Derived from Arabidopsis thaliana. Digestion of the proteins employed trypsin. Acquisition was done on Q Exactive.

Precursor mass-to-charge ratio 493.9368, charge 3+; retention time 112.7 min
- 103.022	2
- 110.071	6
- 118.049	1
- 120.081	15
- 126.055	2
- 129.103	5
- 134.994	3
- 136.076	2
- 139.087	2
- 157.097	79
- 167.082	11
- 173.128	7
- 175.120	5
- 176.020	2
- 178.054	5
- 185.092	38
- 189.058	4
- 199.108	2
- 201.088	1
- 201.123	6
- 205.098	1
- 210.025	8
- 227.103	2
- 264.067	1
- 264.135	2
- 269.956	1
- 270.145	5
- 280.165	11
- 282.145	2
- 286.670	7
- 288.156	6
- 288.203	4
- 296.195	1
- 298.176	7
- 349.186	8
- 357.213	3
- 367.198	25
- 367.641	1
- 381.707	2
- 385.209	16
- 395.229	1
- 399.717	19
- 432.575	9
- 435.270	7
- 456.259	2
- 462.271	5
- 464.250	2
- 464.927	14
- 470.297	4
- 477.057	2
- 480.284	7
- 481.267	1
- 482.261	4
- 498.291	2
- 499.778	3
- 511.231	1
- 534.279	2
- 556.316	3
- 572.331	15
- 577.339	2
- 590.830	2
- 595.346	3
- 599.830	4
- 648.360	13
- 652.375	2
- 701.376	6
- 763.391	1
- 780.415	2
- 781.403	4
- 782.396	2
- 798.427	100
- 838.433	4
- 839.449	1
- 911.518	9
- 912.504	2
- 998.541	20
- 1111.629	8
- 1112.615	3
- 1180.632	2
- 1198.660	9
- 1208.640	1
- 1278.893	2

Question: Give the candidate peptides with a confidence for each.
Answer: SPPSLSIPEHFLR (prob. 0.99)

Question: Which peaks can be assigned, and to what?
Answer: 110.07 is imm. H, 120.08 is imm. F, 157.10 is a2, 167.08 is b2-H2O, 173.13 is int. SL-CO, 175.12 is y1, 185.09 is b2, 199.11 is int. PE-CO, 201.12 is int. SL, 227.10 is int. PE, 264.14 is b3-H2O, 270.15 is int. SLS-H2O, 280.17 is int. PSL-H2O, 282.15 is b3, 286.67 is y4^2, 288.16 is int. SLS, 288.20 is y2, 298.18 is int. PSL, 385.21 is int. PSLS, 395.23 is int. PPSL, 399.72 is y6^2, 432.58 is y11^3, 435.27 is y3, 456.26 is y7^2, 464.25 is b5-H2O, 464.93 is y12^3, 482.26 is b5, 498.29 is int. PSLSI, 499.78 is y8^2, 511.23 is int. PEHF, 556.32 is y9^2, 572.33 is y4, 590.83 is y10-H2O^2, 595.35 is int. PPSLSI, 599.83 is y10^2, 648.36 is y11^2, 701.38 is y5, 780.42 is y6-H2O, 781.40 is y6-NH3, 798.43 is y6, 911.52 is y7, 998.54 is y8, 1111.63 is y9, 1198.66 is y10